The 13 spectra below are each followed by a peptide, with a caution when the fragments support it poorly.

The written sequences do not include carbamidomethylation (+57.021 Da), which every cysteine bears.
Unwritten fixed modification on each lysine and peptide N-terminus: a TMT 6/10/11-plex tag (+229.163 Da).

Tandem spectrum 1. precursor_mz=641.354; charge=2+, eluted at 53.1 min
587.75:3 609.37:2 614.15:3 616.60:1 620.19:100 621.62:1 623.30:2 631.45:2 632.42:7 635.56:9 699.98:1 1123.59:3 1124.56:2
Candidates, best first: {"SETSSQGK": "60%", "anything else": "40%"}
Assignments:
631.45	y4-NH3
632.42	precursor-H2O^2

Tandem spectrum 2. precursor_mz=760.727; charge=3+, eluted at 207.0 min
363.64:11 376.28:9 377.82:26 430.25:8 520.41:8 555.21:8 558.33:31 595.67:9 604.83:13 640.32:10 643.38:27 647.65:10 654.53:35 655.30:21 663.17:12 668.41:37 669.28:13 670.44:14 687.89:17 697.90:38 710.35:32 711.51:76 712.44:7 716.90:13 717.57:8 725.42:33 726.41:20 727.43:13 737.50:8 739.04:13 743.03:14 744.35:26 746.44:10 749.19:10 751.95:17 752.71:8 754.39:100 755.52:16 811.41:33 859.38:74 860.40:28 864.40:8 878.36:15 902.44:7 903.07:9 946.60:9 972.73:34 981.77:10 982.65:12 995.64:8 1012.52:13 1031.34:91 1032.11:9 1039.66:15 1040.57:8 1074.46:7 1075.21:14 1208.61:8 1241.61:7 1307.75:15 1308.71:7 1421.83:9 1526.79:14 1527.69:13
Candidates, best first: {"TVQPVPMGPDGLPVDASAVSN": "90%"}
Assignments:
663.17	y7
859.38	y9
1241.61	y13
1526.79	y16
430.25	b2
558.33	b3
754.39	b5
982.65	b7
1039.66	b8
654.53	b11^2
1421.83	b12
711.51	b12^2
902.44	b16^2
981.77	b18^2
1031.34	b19^2
1074.46	b20^2
744.35	y8-H2O
1012.52	y11-NH3
737.50	b5-NH3
972.73	b18-H2O^2 or y10
755.52	b5 isotope
860.40	y9 isotope
1040.57	b8 isotope
1527.69	y16 isotope

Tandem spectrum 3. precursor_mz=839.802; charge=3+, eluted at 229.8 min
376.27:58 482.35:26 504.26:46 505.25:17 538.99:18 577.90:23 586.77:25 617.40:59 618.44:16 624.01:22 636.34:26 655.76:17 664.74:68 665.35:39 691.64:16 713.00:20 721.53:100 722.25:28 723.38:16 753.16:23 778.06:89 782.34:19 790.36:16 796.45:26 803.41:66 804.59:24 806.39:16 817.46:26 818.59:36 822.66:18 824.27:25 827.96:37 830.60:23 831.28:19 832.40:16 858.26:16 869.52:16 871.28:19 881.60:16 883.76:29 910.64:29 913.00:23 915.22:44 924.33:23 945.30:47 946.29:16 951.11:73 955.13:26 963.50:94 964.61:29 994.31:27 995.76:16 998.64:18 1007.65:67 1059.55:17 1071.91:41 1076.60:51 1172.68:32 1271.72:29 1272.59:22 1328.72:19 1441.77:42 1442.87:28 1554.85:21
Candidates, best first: {"ILADSINSEVGILCN[Deamidated]ALQK": "95%"}
Assignments:
376.27	y1
504.26	y2
617.40	y3
803.41	y5
963.50	y6
482.35	y6^2
1076.60	y7
538.99	y7^2
624.01	y9^2
1172.68	b9
586.77	b9^2
1271.72	b10
636.34	b10^2
1328.72	b11
664.74	b11^2
1441.77	b12
721.53	b12^2
1554.85	b13
778.06	b13^2
858.26	b14^2
915.22	b15^2
951.11	b16^2
1007.65	b17^2
1071.91	b18^2
1059.55	y7-NH3
577.90	b9-H2O^2
998.64	b17-H2O^2
505.25	y2 isotope
618.44	y3 isotope
804.59	y5 isotope
964.61	y6 isotope
1272.59	b10 isotope
1442.87	b12 isotope

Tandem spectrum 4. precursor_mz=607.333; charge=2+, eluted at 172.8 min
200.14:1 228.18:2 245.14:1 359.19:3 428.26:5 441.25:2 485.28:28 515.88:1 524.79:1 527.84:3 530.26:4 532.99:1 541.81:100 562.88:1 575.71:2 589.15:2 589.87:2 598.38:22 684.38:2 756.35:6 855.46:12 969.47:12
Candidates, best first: {"NADPEVNLL": "99%"}
Assignments:
245.14	y2
359.19	y3
684.38	y6
530.26	b3
756.35	b5
855.46	b6
969.47	b7
598.38	precursor-H2O^2

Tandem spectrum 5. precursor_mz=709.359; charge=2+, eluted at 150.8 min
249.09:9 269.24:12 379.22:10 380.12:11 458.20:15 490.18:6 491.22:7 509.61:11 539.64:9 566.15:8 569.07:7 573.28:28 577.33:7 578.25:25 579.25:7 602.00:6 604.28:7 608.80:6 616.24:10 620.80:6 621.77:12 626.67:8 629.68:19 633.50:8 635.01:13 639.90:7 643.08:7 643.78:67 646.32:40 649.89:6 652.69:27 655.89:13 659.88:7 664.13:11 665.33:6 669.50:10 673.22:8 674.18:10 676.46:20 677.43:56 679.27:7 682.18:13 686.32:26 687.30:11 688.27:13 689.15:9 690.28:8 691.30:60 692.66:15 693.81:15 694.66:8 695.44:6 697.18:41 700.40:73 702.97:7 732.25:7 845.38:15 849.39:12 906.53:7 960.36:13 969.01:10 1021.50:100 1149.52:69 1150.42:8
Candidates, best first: {"IDDIYGDQHL": "99%"}
Assignments:
269.24	y2
732.25	y6
845.38	y7
960.36	y8
458.20	b2
573.28	b3
686.32	b4
849.39	b5
906.53	b6
1021.50	b7
1149.52	b8
643.78	b9^2
379.22	y3-H2O
380.12	y3-NH3
700.40	precursor-H2O^2
687.30	b4 isotope
1150.42	b8 isotope

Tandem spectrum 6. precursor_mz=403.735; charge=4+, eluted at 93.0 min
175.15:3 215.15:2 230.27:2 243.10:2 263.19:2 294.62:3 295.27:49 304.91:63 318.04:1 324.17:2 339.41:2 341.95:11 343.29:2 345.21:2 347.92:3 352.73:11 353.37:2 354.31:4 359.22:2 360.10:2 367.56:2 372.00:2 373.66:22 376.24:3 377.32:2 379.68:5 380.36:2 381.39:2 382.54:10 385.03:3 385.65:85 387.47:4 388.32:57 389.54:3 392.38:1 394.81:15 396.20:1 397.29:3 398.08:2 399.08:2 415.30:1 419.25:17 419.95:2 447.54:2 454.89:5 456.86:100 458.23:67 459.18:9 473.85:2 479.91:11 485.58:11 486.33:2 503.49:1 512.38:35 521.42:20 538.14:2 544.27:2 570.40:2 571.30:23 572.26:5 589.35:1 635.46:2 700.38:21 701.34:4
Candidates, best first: {"LDIEHADGKR": "99%"}
Assignments:
175.15	y1
295.27	y3^2
352.73	y4^2
388.32	y5^2
456.86	y6^2
304.91	y6^3
521.42	y7^2
385.65	y8^3
458.23	b2
571.30	b3
700.38	b4
419.25	b5^2
454.89	b6^2
512.38	b7^2
479.91	b9^3
459.18	b2 isotope
572.26	b3 isotope
701.34	b4 isotope

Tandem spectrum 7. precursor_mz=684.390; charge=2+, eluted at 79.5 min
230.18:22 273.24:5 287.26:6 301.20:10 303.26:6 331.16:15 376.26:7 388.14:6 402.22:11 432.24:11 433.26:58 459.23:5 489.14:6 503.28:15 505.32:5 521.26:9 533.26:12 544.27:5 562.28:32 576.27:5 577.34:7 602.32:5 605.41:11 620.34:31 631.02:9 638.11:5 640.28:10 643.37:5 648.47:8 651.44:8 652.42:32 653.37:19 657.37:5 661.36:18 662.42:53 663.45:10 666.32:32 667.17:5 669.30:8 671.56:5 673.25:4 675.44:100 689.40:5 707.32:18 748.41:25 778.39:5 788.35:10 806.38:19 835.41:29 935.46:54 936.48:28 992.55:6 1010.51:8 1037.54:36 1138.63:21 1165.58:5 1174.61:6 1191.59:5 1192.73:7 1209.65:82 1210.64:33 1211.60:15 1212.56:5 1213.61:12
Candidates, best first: {"TTTSSVEGK": "99%"}
Assignments:
376.26	y1
433.26	y2
562.28	y3
661.36	y4
748.41	y5
835.41	y6
936.48	y7
1037.54	y8
331.16	b1
432.24	b2
533.26	b3
620.34	b4
707.32	b5
806.38	b6
935.46	b7
992.55	b8
544.27	y3-H2O
643.37	y4-H2O
602.32	b4-H2O
689.40	b5-H2O
788.35	b6-H2O
303.26	a1
505.32	a3
778.39	a6
675.44	precursor-H2O^2

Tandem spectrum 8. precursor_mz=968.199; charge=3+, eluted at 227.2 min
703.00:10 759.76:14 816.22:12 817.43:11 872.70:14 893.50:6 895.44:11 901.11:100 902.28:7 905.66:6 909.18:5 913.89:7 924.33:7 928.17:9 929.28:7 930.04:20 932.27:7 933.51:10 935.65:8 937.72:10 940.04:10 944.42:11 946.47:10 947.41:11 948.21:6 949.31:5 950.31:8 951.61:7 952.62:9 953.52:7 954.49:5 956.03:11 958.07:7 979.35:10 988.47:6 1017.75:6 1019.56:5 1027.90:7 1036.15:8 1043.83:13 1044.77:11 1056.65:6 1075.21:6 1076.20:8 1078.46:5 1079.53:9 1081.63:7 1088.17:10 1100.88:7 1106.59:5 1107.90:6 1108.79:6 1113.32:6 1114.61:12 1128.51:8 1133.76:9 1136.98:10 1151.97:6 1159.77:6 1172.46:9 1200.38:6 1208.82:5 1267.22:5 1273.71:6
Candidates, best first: {"AIAGVSGFGYDHLILNVEWAKPS": "99%"}
Assignments:
946.47	y6
1159.77	y8
1088.17	y17^2
703.00	b12^2
759.76	b13^2
816.22	b14^2
872.70	b15^2
979.35	b17^2
1043.83	b18^2
1136.98	b19^2
901.11	b21^3
1172.46	b20^2 or y19-H2O^2

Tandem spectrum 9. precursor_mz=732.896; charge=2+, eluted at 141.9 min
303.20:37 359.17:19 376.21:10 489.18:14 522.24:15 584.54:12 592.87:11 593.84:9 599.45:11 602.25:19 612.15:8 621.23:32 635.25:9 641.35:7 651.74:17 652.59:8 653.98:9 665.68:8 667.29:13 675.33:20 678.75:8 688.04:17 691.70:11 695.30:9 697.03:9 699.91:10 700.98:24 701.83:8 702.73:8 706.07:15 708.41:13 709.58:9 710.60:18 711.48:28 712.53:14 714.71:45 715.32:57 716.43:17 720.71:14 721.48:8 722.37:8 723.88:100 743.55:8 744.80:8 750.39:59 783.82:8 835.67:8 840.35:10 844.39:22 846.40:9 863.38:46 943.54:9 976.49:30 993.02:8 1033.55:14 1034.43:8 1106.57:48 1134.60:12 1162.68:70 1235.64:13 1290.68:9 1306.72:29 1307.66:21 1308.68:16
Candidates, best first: {"EYVEILGEQR": "99%"}
Assignments:
303.20	y2
489.18	y4
602.25	y5
715.32	y6
844.39	y7
943.54	y8
1106.57	y9
359.17	b1
522.24	b2
621.23	b3
750.39	b4
863.38	b5
976.49	b6
1033.55	b7
1162.68	b8
1290.68	b9
1134.60	a8
723.88	precursor-H2O^2
716.43	y6 isotope
1034.43	b7 isotope

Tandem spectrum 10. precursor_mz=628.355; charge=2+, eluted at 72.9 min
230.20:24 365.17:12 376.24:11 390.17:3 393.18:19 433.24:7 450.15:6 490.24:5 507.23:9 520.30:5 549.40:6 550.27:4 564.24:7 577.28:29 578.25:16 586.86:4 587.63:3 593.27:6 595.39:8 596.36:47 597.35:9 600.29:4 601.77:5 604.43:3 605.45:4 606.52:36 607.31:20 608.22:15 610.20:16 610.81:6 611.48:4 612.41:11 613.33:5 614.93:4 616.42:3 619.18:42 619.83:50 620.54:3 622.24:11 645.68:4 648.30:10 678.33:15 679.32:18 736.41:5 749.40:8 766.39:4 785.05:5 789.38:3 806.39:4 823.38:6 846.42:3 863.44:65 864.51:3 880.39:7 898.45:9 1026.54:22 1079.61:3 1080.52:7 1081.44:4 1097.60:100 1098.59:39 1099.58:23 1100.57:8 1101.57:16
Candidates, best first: {"YGQTGSGK": "99%"}
Assignments:
376.24	y1
433.24	y2
520.30	y3
577.28	y4
678.33	y5
863.44	y7
393.18	b1
450.15	b2
578.25	b3
679.32	b4
736.41	b5
823.38	b6
880.39	b7
789.38	y6-NH3
846.42	y7-NH3
365.17	a1
619.18	precursor-H2O^2
864.51	y7 isotope

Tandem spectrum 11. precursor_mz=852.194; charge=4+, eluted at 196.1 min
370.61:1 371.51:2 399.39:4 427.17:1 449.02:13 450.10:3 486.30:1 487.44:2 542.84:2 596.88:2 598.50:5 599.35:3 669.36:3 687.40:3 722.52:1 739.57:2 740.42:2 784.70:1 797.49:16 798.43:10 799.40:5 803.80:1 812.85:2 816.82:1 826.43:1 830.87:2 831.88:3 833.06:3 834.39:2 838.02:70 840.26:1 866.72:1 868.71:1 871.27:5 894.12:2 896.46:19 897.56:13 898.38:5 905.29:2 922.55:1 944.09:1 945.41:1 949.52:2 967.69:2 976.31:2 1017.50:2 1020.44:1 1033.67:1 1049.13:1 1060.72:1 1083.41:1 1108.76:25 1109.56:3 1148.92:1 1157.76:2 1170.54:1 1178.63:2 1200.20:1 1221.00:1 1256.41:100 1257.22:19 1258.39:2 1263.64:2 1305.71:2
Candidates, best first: {"AIAIAAGVPVVPGTNSPINSLHEAHEFSNTY": "85%", "anything else": "15%"}
Assignments:
598.50	b4
669.36	b5
797.49	b7
896.46	b8
449.02	b8^2 or y7^2
798.43	b7 isotope
897.56	b8 isotope

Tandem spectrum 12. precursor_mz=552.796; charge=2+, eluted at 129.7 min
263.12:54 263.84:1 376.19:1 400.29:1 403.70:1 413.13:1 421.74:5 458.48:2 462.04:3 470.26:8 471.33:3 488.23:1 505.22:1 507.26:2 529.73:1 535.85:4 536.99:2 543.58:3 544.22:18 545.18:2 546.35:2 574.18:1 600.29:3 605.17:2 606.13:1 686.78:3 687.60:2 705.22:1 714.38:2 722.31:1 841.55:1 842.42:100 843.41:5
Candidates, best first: {"AVAENQPF": "98%"}
Assignments:
263.12	y2
471.33	b3
600.29	b4
714.38	b5
842.42	b6
843.41	b6 isotope

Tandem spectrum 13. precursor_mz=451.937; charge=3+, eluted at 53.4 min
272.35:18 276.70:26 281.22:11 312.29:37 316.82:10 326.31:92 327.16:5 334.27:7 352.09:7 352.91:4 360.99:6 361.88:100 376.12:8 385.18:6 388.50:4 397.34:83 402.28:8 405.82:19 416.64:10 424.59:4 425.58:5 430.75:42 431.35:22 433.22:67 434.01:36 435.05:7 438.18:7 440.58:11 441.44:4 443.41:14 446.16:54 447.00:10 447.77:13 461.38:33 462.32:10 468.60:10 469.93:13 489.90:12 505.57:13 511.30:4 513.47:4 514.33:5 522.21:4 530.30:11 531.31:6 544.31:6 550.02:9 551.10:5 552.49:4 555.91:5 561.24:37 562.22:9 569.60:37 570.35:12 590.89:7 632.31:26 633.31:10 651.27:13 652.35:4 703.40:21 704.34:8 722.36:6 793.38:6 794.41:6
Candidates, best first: {"AHNVAAQGK": "99%"}
Assignments:
376.12	y1
433.22	y2
561.24	y3
281.22	y3^2
632.31	y4
316.82	y4^2
703.40	y5
438.18	b2
276.70	b3^2
651.27	b4
326.31	b4^2
722.36	b5
361.88	b5^2
793.38	b6
397.34	b6^2
461.38	b7^2
489.90	b8^2
446.16	precursor-H2O^3
562.22	y3 isotope
652.35	b4 isotope

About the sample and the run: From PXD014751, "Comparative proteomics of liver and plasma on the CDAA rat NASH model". Sampled organism(s): Rattus norvegicus. Experimental condition: strain: Han Wistar (RjHan:WI); time: 12 weeks on diet; diet: CDAA and CSAA animals mixed in one TMT plex. The digesting enzyme was trypsin. Fragmentation: CID; instrument: Orbitrap Fusion Lumos. Fragment tolerance: 0.5 m/z.